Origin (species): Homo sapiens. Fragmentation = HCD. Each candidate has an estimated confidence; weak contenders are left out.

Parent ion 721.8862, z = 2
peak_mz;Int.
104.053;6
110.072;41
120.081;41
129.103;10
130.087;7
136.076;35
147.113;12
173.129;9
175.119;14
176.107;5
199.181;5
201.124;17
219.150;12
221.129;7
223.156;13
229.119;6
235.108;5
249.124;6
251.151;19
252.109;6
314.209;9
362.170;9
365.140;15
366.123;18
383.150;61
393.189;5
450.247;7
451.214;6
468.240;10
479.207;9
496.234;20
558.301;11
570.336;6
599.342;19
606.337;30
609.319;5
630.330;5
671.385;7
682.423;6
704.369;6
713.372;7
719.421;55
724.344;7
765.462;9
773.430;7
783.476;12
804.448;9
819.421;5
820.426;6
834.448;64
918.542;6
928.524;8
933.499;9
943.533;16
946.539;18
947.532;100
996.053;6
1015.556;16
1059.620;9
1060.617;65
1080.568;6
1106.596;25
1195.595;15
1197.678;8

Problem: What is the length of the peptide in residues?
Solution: It has 13 residues.

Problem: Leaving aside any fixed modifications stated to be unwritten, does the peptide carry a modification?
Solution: Modifications to report: none.

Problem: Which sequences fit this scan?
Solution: MNHLIDIGVAGFR
Probability: 99%
Not ruled out: none

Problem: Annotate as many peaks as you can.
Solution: y9 at 947.532, y10 at 1060.617, y8 at 834.448, b3 at 383.150, y7 at 719.421, H immonium at 110.072, F immonium at 120.081, y6 at 606.337, b4 at 496.234, internal HL at 251.151, y11^2 at 599.342, b3-NH3 at 366.123, internal ID-CO at 201.124, b3-H2O at 365.140, y1 at 175.119, internal HL-CO at 223.156, a4 at 468.240, b4-NH3 at 479.207, y11 at 1197.678, precursor-NH3^2 at 713.372, b6 at 724.344, y4 at 450.247, M immonium at 104.053, internal NH at 252.109, internal ID at 229.119, b5 at 609.319, b7-H2O at 819.421

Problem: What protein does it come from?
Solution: Pancreatic alpha-amylase (AMY2A, P04746), residues 198 to 210; number of other genes with the same peptide: 4.

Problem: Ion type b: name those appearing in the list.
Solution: b3, b4, b5 and b6.

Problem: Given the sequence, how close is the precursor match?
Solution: Theoretical m/z 721.8823; mass error +5.4 ppm.